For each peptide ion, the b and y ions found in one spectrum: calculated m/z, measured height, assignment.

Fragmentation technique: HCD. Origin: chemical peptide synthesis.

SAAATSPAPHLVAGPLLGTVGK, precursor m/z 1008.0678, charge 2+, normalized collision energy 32
147.113|28(y1) 159.076|30(b2) 204.134|100(y2) 230.114|84(b3) 301.151|55(b4) 303.203|72(y3)
402.198|26(b5) 404.250|30(y4) 461.272|96(y5) 489.230|28(b6) 574.356|44(y6) 586.283|13(b7)
657.320|17(b8) 679.911|52(y14(2+)) 763.956|58(y16(2+)) 784.493|31(y8) 807.472|36(y17(2+)) 841.514|78(y9)
857.996|15(y18(2+)) 891.432|38(b10) 893.515|12(y19(2+)) 912.551|78(y10) 929.033|19(y20(2+)) 1004.516|42(b11)
1011.620|55(y11) 1103.584|57(b12) 1124.704|37(y12) 1174.621|38(b13) 1231.643|28(b14) 1261.763|15(y13)
1328.696|8(b15) 1358.815|77(y14) 1429.853|10(y15) 1441.780|24(b16) 1526.905|77(y16) 1554.864|24(b17)
1611.885|10(b18) 1613.937|27(y17) 1712.933|12(b19) 1714.985|11(y18) 1812.001|8(b20)

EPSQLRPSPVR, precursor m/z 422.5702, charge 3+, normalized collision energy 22
175.119|3(y1) 186.124|1(y3(2+)) 278.166|12(y5(2+)) 356.217|54(y6(2+)) 371.240|8(y3) 412.759|100(y7(2+))
458.272|3(y4) 476.788|28(y8(2+)) 520.304|82(y9(2+)) 555.325|45(y5) 568.830|2(y10(2+))

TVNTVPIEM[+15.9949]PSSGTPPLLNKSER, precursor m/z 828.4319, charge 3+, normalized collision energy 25
201.123|4(b2) 315.166|4(b3) 416.214|6(b4) 515.282|7(b5) 527.306|1(y9(2+)) 741.899|1(y14(2+))
815.417|1(y15(2+)) 879.938|2(y16(2+)) 985.007|100(y18(2+)) 1034.541|5(y19(2+)) 1053.605|3(y9) 1085.065|3(y20(2+))
1142.086|9(y21(2+)) 1482.791|1(y14)

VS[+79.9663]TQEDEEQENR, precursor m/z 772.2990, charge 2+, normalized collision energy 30
175.119|12(y1) 289.162|26(y2) 418.204|28(y3) 546.263|34(y4) 588.742|9(y9(2+)) 675.306|37(y5)
804.348|45(y6) 919.375|91(y7) 1048.418|100(y8) 1176.476|28(y9) 1277.524|11(y10)

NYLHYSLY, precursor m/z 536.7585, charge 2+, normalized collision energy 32
182.081|100(y1) 278.114|8(b2) 295.165|18(y2) 389.680|2(b6(2+)) 391.198|7(b3) 528.257|25(b4)
545.261|1(y4) 682.320|5(y5) 691.320|17(b5) 778.352|31(b6) 795.404|6(y6) 891.436|6(b7)
958.467|2(y7)

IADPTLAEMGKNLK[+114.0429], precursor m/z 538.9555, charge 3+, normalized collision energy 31
185.128|87(b2) 261.156|78(y1) 300.155|53(b3) 374.240|21(y2) 397.208|2(b4) 402.723|10(y6(2+))
488.283|22(y3) 498.256|58(b5) 502.763|6(y8(2+)) 609.829|4(y10(2+)) 611.340|30(b6) 616.378|30(y4)
658.356|99(y11(2+)) 673.399|100(y5) 682.377|23(b7) 715.869|20(y12(2+)) 751.388|18(y13(2+)) 804.440|76(y6)
811.420|16(b8) 933.482|56(y7) 942.460|5(b9) 1004.519|86(y8) 1117.603|26(y9) 1218.651|11(y10)
1241.620|6(b12)

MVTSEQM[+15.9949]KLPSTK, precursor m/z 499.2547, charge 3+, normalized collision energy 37
147.113|26(y1) 231.116|16(b2) 248.160|24(y2) 335.193|14(y3) 432.245|100(y4) 474.763|2(y8(2+))
539.284|2(y9(2+)) 545.329|21(y5) 582.800|13(y10(2+)) 633.324|13(y11(2+)) 673.424|14(y6) 682.858|2(y12(2+))
820.460|8(y7) 948.518|3(y8) 1077.561|1(y9)

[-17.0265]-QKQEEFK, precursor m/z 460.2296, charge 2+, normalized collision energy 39
147.113|100(y1) 240.134|72(b2) 249.121|7(b4(2+)) 294.181|87(y2) 368.193|31(b3) 404.714|1(y6(2+))
423.224|19(y3) 497.235|18(b4) 552.266|18(y4) 626.278|8(b5) 680.325|10(y5)